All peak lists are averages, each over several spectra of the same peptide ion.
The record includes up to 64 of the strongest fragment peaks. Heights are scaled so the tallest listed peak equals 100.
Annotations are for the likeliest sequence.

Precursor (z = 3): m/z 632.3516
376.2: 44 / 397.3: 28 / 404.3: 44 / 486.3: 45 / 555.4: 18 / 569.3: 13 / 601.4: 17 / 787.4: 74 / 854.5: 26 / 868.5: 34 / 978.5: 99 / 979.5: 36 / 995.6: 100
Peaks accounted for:
y3: 397.3
b7: 787.4
y15-NH3++ or y15-H2O++: 854.5
y9: 995.6
Peptide call: GLQFLDLIQEGNIGL(+6.02)MK (60%) / something else (40%)

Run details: Biological source: Escherichia coli. The fragments were produced by HCD. Fragment tolerance: 0.5 m/z.